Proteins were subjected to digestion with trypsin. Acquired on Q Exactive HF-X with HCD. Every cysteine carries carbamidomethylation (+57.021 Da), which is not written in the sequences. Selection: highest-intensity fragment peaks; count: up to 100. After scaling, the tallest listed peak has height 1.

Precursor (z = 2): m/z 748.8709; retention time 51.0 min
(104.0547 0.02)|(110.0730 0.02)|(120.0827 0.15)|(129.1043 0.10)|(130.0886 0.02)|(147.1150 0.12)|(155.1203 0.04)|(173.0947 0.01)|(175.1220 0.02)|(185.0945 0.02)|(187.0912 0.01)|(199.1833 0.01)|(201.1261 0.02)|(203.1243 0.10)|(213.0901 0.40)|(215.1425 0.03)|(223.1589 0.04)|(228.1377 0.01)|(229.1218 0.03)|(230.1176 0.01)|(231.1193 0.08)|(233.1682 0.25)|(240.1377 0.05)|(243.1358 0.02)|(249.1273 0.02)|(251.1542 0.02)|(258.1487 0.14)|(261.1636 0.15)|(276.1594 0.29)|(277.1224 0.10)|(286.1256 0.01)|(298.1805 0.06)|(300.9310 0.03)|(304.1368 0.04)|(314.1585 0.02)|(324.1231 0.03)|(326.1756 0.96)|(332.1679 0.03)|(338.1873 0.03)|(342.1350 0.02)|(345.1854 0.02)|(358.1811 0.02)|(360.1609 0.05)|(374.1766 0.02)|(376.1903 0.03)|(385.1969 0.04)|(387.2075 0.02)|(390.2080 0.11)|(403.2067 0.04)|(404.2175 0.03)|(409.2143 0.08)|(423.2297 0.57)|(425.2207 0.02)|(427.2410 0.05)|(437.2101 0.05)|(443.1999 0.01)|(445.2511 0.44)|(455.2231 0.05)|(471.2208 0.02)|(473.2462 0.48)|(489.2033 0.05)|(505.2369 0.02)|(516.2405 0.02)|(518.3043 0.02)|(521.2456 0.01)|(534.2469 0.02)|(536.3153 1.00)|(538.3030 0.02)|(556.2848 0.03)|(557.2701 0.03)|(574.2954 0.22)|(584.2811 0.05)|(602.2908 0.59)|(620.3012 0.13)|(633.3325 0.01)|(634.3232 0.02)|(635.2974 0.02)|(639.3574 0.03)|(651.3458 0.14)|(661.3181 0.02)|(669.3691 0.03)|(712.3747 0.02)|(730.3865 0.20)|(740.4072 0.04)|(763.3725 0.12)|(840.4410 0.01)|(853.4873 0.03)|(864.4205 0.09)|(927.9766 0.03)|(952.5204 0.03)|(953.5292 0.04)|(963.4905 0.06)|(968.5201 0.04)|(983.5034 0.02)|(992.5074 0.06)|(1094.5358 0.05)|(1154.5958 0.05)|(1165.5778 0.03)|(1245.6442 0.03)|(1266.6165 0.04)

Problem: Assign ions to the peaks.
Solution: 147.1150 [y1]; 404.2175 [y4]; 763.3725 [y7]; 864.4205 [y8]; 963.4905 [y9]; 1094.5358 [y10]; 1165.5778 [y11]; 1266.6165 [y12]; 231.1193 [b2]; 332.1679 [b3]; 403.2067 [b4]; 534.2469 [b5]; 129.1043 [y1-H2O]; 130.0886 [y1-NH3]; 473.2462 [y9-H2O 2+]; 314.1585 [b3-H2O]; 385.1969 [b4-H2O]; 516.2405 [b5-H2O]; 203.1243 [a2]; 104.0547 [Imm-M]; 120.0827 [Imm-F]

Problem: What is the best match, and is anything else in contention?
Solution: VMTAMVTPFDAEGK (confidence 0.95)

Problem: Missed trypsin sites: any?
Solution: None present.

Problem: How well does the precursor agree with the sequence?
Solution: m/z (calc) = 748.8598; error = +14.8 ppm.

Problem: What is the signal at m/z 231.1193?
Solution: The peak at m/z 231.1193 belongs to b2, i.e. the first 2 residues (VM), charge 1+.

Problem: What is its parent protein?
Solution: 4-hydroxy-tetrahydrodipicolinate synthase (dapA, A0A2X0RXX7, Brochothrix thermosphacta), residues 6 to 19.